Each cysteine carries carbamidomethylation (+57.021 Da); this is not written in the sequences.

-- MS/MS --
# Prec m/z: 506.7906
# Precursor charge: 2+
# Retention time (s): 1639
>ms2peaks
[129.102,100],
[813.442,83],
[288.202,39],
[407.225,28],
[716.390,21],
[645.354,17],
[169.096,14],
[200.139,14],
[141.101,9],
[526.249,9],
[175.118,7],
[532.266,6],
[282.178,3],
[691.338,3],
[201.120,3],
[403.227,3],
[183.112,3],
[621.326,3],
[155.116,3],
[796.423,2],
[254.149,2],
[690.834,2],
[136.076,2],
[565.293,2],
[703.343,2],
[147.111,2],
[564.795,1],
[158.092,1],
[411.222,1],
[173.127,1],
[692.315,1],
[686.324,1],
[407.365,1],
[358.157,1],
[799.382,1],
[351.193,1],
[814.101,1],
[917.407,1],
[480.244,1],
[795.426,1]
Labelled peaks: 175.118 y1 +R; 288.202 y2 +L; 403.227 y3 +D; 532.266 y4 +E; 645.354 y5 +L; 716.390 y6 +A; 813.442 y7 +P; 407.225 y7(2+); 200.139 b2 +AK; 158.092 y1-NH3; 795.426 y7-H2O; 796.423 y7-NH3; 183.112 b2-NH3; 411.222 b8-NH3(2+); 141.101 PA-CO internal; 169.096 PA internal; 282.178 PAL internal; 358.157 LED internal; 526.249 PALED internal
Rank 1: AKPALEDLR
Assignment confidence: secure, 99%
Mods: none; Chemical formula: C44H77N13O14; Calculated mass: 1011.5713 Da; Explained intensity: 66%; Bonds covered: 7 of 8; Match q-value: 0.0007; From protein: Apolipoprotein A-I (APOA1, P02647); Organism: Homo sapiens; Neutral mass: 1011.567 Da

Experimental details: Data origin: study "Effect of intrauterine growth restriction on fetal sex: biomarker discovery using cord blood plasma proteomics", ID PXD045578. This one is from Homo sapiens. Sample conditions: material: cord blood plasma. Proteins were subjected to digestion with trypsin. MS instrument: Orbitrap Fusion Lumos | fragmentation: HCD.